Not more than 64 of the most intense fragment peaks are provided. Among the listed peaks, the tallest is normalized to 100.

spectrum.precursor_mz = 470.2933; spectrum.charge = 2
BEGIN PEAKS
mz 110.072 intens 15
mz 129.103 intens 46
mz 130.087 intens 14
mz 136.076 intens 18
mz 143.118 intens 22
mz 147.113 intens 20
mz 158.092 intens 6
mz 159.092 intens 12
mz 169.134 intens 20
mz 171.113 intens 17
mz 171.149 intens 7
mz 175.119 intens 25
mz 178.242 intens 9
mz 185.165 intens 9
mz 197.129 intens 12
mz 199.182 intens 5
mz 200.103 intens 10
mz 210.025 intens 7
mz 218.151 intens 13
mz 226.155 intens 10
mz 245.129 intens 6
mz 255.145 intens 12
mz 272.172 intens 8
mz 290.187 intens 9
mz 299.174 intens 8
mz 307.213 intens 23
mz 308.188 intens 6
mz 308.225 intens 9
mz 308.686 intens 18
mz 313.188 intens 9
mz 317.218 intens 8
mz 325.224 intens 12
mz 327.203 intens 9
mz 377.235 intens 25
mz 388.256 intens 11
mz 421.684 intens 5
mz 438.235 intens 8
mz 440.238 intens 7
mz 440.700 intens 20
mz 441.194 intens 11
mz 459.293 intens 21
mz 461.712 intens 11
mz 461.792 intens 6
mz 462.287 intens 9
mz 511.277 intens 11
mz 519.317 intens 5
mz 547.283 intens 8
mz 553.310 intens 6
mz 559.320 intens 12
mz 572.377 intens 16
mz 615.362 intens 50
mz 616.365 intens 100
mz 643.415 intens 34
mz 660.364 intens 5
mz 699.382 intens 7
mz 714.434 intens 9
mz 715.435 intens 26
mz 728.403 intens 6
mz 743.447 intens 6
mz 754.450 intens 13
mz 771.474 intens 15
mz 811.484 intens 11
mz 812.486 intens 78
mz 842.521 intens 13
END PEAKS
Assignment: KPVPFVPR
Posterior probability: 0.99
Other possibilities: nothing close
Mods: none
Theoretical neutral mass: 938.5702 Da
Backbone bonds with an ion: 5 of 7
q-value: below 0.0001
Precursor neutral mass: 938.572 Da
Order taken from the database: P4-V6
Assignments:
y1	175.12
y2	272.17
y5	615.36
y5^2+	308.19
y6	714.43
y7	811.48
b2	226.16
b3	325.22
y1-17	158.09
y2-17	255.15
b3-18	307.21

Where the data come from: Source organism: Moorella thermoacetica ATCC 39073. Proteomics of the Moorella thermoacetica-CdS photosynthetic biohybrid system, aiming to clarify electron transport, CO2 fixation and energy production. The sample: strain: ATCC 39073. Enzyme used for proteolysis: trypsin. The instrument was Orbitrap Fusion Lumos, and the fragmentation method was HCD.